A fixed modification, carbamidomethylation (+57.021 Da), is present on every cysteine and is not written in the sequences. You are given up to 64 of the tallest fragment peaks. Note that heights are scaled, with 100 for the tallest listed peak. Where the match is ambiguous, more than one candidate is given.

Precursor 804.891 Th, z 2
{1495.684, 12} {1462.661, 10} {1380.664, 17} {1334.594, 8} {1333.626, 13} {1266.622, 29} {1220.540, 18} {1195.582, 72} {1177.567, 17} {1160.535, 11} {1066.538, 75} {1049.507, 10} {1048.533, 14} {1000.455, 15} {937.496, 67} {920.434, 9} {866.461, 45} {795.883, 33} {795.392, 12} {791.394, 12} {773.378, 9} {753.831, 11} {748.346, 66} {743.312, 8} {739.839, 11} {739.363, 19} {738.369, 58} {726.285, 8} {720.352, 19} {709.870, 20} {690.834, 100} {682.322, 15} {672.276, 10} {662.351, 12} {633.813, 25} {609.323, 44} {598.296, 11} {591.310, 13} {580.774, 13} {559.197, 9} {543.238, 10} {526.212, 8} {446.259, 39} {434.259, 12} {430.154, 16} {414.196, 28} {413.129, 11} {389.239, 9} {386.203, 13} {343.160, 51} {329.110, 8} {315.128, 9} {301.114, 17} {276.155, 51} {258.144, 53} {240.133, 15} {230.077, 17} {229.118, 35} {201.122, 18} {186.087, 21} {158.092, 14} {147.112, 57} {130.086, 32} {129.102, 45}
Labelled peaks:
690.834 y12++
1066.538 y9
1195.582 y10
937.496 y8
748.346 y13++
738.369 y6
147.112 y1
258.144 y2-H2O
343.160 b3
276.155 y2
866.461 y7
129.102 y1-H2O
609.323 y5
446.259 y4
229.118 b2
795.883 prec-H2O++
130.086 y1-NH3
1266.622 y11
414.196 b4
633.813 y11++
186.087 int. NA
720.352 y6-H2O
1220.540 b11
201.122 a2
1177.567 y10-H2O
230.077 int. DN
1380.664 y12
301.114 int. DNA
430.154 int. DNAE
1000.455 b9
682.322 y12-NH3++
1048.533 y9-H2O
158.092 int. NA-CO
1333.626 b12
591.310 y5-H2O
386.203 a4
1495.684 y13
739.839 y13-NH3++
598.296 y10++
1049.507 y9-NH3
672.276 b6
543.238 b5
1462.661 b13
389.239 y3
315.128 int. NAE
743.312 b7
726.285 b7-NH3
526.212 b5-NH3
Putative peptide: IDNAEEAKEYGIEK [high]
Modified residues: none | Calculated mass: 1607.7679 Da | Protein: Thioredoxin domain-containing protein (100118209, A0A7M7H2L4) | Protein positions: 467-480 | Protein's organism: Nasonia vitripennis | Stretches of unproven order: none

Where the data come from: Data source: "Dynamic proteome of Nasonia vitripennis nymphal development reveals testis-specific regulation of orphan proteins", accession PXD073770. The biological material was derived from Nasonia vitripennis. enzyme=trypsin. MS used: Q Exactive HF.